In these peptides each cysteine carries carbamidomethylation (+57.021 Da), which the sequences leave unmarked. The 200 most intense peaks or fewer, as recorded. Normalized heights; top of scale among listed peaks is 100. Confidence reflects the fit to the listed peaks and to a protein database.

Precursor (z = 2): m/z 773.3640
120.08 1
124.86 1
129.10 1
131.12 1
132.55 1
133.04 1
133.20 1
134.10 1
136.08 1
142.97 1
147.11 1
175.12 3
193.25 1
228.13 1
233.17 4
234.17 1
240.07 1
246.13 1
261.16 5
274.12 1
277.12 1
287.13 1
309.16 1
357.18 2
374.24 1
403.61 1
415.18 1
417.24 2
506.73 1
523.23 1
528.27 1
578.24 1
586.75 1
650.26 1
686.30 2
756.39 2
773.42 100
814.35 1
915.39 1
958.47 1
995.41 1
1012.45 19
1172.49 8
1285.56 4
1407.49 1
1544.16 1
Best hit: FLLCPTQYCSTR
P(correct): 99%
Precursor error: +1.2 ppm
Matched intensity: 33%
Cleavages seen: 8 of 11
Residues the ladder does not order: F1-L2, C9-T11
What each peak is: y1 175.12, y4 523.23, y5 686.30, y6 814.35, y7 915.39, y8 1012.45, y8^2+ 506.73, y9 1172.49, y9^2+ 586.75, y10 1285.56, b2 261.16, b3 374.24, y9-NH3^2+ 578.24, a2 233.17, int(LC-CO) 246.13, int(LC) 274.12, int(PTQYC) 650.26, imm(F) 120.08, imm(C(cam)) 133.04, imm(Y) 136.08, a2 isotope 234.17

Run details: Organisms in this study: Spodoptera frugiperda and Trichoplusia ni. Recorded for this sample: strain: High Five; material: cells; extract: tryptic peptides, high pH reversed-phase prefractionated; method: MaxQuant Andromeda peak list, HCD FTMS. Digestion: trypsin. The software merged each recognised isotope cluster into one peak at charge 1.